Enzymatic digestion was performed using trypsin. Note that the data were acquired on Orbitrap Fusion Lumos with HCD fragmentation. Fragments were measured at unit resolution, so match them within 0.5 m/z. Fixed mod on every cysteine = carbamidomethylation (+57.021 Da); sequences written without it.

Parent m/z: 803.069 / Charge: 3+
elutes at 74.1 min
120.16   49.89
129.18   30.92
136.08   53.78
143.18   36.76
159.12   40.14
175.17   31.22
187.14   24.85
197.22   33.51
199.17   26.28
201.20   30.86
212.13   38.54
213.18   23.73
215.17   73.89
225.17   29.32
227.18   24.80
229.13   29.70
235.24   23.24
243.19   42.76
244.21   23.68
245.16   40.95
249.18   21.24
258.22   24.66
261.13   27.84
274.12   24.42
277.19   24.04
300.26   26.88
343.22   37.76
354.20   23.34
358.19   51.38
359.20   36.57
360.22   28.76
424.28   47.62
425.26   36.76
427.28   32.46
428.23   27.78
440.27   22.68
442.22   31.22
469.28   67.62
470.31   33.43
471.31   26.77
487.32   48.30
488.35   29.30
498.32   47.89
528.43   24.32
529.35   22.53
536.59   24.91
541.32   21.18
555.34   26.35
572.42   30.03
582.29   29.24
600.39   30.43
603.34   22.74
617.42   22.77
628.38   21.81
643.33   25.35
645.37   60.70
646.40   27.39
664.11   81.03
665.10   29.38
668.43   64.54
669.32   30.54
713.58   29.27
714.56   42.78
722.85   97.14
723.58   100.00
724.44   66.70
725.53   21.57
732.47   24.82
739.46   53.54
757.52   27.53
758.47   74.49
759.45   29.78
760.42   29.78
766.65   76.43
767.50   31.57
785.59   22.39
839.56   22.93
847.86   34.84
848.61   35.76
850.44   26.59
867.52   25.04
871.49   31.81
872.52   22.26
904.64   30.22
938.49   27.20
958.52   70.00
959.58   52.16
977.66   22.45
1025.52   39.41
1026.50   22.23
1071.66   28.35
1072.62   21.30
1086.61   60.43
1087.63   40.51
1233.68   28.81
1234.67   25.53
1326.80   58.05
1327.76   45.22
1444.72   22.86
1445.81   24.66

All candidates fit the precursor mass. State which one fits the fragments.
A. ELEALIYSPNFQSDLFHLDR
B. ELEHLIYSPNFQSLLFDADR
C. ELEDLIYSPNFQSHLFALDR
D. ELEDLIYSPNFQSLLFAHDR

D = ELEDLIYSPNFQSLLFAHDR.

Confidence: 0.99
Peak assignments: 722.85 is y12²⁺ | 766.65 is y13²⁺ | 758.47 is y6 | 215.17 is a2 | 958.52 is y8 | 469.28 is b4-H2O | 645.37 is y5 | 1086.61 is y9 | 136.08 is Y immonium | 959.58 is y8 M+1 | 120.16 is F immonium | 487.32 is b4 | 498.32 is y4 | 243.19 is b2 | 1087.63 is y9 M+1 | 847.86 is y14²⁺ | 427.28 is y3 | 871.49 is y7 | 175.17 is y1 | 600.39 is b5 | 904.64 is y15²⁺ | 759.45 is y6 M+1 | 225.17 is b2-H2O | 713.58 is b6 | 582.29 is b5-H2O | 1233.68 is y10 | 757.52 is y13-H2O²⁺ | 646.40 is y5 M+1 | 1234.67 is y10 M+1 | 1445.81 is y12 M+1 | 354.20 is b3-H2O | 1444.72 is y12 | 617.42 is y10²⁺ | 872.52 is y7 M+1 | 628.38 is y5-NH3